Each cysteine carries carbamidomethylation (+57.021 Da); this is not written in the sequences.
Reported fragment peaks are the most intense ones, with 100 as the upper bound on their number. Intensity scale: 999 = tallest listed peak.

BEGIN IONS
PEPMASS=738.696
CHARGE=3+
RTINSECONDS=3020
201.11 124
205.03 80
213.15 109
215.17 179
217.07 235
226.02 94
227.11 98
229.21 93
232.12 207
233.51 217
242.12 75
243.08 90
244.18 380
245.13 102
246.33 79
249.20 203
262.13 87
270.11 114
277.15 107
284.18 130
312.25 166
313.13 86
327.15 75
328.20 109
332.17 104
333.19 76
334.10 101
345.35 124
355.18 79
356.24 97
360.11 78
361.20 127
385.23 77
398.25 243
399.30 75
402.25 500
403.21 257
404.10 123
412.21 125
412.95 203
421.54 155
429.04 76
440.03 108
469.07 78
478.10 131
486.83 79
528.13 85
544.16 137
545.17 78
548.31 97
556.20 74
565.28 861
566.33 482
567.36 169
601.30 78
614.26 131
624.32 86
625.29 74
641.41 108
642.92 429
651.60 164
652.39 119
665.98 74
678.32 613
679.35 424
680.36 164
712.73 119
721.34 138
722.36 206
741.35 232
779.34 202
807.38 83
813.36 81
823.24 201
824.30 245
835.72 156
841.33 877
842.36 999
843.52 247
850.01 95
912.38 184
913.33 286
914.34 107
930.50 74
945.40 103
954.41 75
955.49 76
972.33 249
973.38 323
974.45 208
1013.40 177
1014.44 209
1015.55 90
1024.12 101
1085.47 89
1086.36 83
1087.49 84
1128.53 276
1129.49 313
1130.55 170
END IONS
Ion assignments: 244.18 -> y2 +PK | 823.24 -> y7 | 835.72 -> b15++ | 624.32 -> b6-H2O | 954.41 -> b9-H2O | 955.49 -> b9-NH3 | 412.21 -> b4-H2O or y7++
Putative peptide: IAMNVIGSWPNHAMM[Oxidation]LGMPK
How sure: tentative
Other contenders: IAMNVIGSWPNHAM[Oxidation]MLGMPK, tentative
The fragments leave the site open.
Measured neutral mass: 2213.066 Da

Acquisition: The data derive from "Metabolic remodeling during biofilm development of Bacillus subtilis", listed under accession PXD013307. The biological material was derived from Bacillus subtilis subsp. subtilis NCIB 3610 = ATCC 6051 = DSM 10. Conditions of this sample: strain: NCIB 3610; material: pellicle biofilm cells; time: 28 h. Proteins were cut into peptides with trypsin. The method of fragmentation was HCD. The fragment scans are low resolution (about ±0.5 m/z).